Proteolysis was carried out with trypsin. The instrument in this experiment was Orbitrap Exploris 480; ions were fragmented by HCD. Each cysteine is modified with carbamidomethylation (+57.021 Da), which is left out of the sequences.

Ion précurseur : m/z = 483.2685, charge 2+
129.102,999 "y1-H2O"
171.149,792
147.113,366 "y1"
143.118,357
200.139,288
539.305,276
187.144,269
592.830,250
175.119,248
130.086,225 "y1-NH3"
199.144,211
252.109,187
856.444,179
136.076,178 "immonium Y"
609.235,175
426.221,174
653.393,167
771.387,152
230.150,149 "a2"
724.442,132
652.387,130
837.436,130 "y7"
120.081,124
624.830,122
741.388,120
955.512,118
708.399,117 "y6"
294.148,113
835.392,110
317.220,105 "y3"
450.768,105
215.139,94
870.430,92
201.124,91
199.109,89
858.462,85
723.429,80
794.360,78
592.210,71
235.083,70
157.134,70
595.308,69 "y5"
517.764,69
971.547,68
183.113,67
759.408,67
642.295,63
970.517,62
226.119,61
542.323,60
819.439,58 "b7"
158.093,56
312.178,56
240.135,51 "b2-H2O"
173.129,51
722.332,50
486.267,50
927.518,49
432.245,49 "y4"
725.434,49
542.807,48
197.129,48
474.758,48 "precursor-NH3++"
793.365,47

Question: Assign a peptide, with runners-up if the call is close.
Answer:
1. KELYDGLK (firm)
Likely also present: NHQNDLAILNHR [z=3] - y1 175.12, b2 252.11, y2 312.18, y3 426.22, y4 539.31, b5 609.24, y5 652.39, y6 723.43, b7 793.37